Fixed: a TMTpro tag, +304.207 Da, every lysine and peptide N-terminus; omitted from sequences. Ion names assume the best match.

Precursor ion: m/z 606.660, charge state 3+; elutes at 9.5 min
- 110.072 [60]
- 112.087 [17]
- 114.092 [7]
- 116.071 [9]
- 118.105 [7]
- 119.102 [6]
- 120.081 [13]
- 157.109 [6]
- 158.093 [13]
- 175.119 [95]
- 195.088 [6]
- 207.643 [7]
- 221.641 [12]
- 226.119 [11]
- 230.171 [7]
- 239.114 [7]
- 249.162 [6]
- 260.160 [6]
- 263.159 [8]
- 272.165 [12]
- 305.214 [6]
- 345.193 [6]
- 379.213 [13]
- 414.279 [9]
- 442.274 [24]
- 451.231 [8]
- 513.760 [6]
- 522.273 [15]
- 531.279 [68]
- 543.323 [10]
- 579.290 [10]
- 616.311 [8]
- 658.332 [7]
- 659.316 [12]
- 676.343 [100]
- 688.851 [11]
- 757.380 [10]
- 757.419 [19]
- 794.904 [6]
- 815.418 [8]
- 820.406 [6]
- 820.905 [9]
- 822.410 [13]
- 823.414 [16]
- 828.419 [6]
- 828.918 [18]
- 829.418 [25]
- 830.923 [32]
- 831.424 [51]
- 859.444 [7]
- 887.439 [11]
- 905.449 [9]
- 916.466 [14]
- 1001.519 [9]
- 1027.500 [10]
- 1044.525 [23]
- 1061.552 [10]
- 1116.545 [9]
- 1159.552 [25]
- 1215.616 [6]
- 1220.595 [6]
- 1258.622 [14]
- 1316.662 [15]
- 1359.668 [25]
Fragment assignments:
- y1, 175.119
- y3, 451.231
- y3++, 226.119
- y4, 522.273
- y5, 579.290
- y6, 676.343
- y9, 1061.552
- y9++, 531.279
- y12++, 688.851
- b1, 442.274
- b1++, 221.641
- b2, 543.323
- b2++, 272.165
- b4, 757.419
- b4++, 379.213
- y1-H2O, 157.109
- y1-NH3, 158.093
- y6-H2O, 658.332
- y6-NH3, 659.316
- y7-NH3, 815.418
- y8-NH3, 916.466
- y9-NH3, 1044.525
- y10-NH3, 1159.552
- y11-NH3, 1258.622
- y12-NH3, 1359.668
- b2-H2O++, 263.159
- a1, 414.279
- Imm-H, 110.072
- Imm-R-NH3, 112.087
- Imm-F, 120.081
- cleaved tag, 305.214
Call: HTVDQTRPGAFER
Assignment confidence: near certain
Runners-up: none
PTMs: only the fixed ones; Elemental formula: C72[13C]7H125N23[15N]2O24; Calculated monoisotopic mass: 1816.9505 Da; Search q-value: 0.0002; From protein: Prolow-density lipoprotein receptor-related protein 1 (Lrp1, Q91ZX7); Neutral mass: 1816.958 Da; Order not fixed by the main ion series: V3-D4, Q5-R7, F11-E12

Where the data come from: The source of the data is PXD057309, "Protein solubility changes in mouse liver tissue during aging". Sampled organism(s): Mus musculus. Sample details: run type: fraction series; material: liver; fraction: 22. Digestion protease: trypsin. Recorded with HCD fragmentation (instrument: Orbitrap Exploris 480).